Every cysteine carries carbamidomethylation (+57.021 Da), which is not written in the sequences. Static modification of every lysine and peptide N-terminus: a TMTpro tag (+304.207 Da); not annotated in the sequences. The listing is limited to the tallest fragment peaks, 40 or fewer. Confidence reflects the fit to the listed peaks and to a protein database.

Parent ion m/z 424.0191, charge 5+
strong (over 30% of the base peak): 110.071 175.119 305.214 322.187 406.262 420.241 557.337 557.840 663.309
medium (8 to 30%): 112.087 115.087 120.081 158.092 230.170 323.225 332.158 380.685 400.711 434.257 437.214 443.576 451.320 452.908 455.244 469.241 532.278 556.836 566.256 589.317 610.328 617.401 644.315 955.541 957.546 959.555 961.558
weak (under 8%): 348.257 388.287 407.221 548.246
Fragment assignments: 175.119 [y1] | 322.187 [y2] | 437.214 [y3] | 566.256 [y4] | 663.309 [y5] | 332.158 [y5++] | 380.685 [y6++] | 420.241 [b1] | 532.278 [b6++] | 610.328 [b7++] | 407.221 [b7+++] | 452.908 [b8+++] | 158.092 [y1-NH3] | 548.246 [y4-H2O] | 110.071 [imm. H] | 112.087 [imm. R-NH3] | 120.081 [imm. F] | 305.214 [cleaved tag]
Candidates: {"DFRQPDRHPPEDFR": "99%"}
Molecular formula: C87[13C]7H139N27[15N]2O27 | Calculated monoisotopic mass: 2115.0571 Da | Error: +1.0 ppm | Intensity explained: 55% | Backbone bonds with an ion: 9 of 13 | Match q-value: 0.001 | Protein match: RNA-binding protein 12B (RBM12B, Q8IXT5) | Position in protein: 546-559 | Species: Homo sapiens | Observed mass: 2115.059 Da

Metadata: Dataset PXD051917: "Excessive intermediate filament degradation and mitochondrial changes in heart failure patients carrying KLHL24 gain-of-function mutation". Organism(s): Homo sapiens. Proteolytic enzyme: trypsin. Instrument used: Orbitrap Exploris 480. Fragmentation used: HCD.